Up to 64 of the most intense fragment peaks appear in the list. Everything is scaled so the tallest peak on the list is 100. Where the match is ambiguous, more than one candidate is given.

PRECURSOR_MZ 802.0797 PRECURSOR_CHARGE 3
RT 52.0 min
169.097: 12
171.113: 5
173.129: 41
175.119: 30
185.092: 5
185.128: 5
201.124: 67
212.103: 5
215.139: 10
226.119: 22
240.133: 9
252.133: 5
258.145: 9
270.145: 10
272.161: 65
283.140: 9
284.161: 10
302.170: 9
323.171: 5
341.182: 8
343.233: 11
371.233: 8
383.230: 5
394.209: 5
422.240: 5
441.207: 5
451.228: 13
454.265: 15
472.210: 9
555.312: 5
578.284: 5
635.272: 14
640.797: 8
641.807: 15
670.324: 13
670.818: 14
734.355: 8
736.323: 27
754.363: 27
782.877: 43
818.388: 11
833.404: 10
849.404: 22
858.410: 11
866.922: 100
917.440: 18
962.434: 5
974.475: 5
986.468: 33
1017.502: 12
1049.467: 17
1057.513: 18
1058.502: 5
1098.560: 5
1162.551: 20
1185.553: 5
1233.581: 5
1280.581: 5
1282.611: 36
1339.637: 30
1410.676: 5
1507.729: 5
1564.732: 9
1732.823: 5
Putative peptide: SLAVSLTPAGPAGPQAHLTYC(+57.02)HR (confidence 0.99)
Mods: carbamidomethylation on C21
Calculated mass: 2403.2117 Da
Precursor mass error: +2.3 ppm
Explained intensity: 84%
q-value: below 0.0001
Matched peaks: y(1) at 175.119, y(3) at 472.210, y(4) at 635.272, y(5) at 736.323, y(6) at 849.404, y(7) at 986.468, y(8) at 1057.513, y(9) at 1185.553, y(10) at 1282.611, y(10)²⁺ at 641.807, y(11) at 1339.637, y(11)²⁺ at 670.324, y(12) at 1410.676, y(13) at 1507.729, y(13)²⁺ at 754.363, y(14) at 1564.732, y(14)²⁺ at 782.877, y(15)²⁺ at 818.388, y(16) at 1732.823, y(16)²⁺ at 866.922, y(17)²⁺ at 917.440, y(19)²⁺ at 1017.502, b(2) at 201.124, b(3) at 272.161, b(4) at 371.233, y(16)-NH3²⁺ at 858.410, a(2) at 173.129, a(4) at 343.233, internal PA at 169.097, internal AV at 171.113, internal LA at 185.128, internal LT at 215.139, internal PQ at 226.119, internal AVS-H2O at 240.133, internal TPA-H2O at 252.133, internal AVS at 258.145, internal TPA at 270.145, internal GPQ at 283.140, internal SLT-H2O at 284.161, internal SLT at 302.170, internal PAGP at 323.171, internal LTPA at 383.230, internal PAGPA at 394.209, internal PAGPQ at 451.228

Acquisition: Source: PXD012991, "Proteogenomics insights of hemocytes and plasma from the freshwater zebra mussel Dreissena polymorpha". In terms of species, the sample is from Dreissena polymorpha. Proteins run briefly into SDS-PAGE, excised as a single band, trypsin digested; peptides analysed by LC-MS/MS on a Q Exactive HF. The digesting enzyme was trypsin.